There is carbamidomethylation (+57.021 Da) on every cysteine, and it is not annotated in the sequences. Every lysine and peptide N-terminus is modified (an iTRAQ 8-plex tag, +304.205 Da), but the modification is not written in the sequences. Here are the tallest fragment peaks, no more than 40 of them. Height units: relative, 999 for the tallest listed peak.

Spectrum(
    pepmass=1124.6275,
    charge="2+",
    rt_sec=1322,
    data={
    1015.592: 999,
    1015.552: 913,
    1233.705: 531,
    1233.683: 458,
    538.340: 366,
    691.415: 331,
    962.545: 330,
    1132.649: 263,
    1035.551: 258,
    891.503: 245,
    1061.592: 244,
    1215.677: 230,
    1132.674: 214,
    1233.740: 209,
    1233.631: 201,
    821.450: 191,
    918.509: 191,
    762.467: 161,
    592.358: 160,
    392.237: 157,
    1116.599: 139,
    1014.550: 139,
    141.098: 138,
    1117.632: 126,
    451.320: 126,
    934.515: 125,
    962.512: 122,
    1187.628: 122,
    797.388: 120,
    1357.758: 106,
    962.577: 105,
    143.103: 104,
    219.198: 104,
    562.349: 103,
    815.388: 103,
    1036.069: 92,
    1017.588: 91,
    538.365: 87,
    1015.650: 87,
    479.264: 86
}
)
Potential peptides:
1. SSLVAEAVATPPPADSK | 0.99
Precursor mass error: -7.4 ppm; Intensity explained: 56%
Explained peaks:
y1: 451.320
y2: 538.340
y5: 821.450
y6: 918.509
y7: 1015.592
y8: 1116.599
y9: 1187.628
y11: 1357.758
b1: 392.237
b2: 479.264
b3: 592.358
b4: 691.415
b5: 762.467
b6: 891.503
b7: 962.545
b8: 1061.592
b9: 1132.649
b10: 1233.705
b10-18: 1215.677

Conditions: The sample was obtained from Arachis hypogaea. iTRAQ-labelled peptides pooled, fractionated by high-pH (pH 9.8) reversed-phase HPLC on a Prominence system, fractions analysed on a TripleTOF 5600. Recorded for this sample: run type: fraction series; material: shell; extract: high-pH reversed-phase peptide fraction; itraq channels: mixed treatment conditions. Digest: trypsin. Acquired on TripleTOF 5600.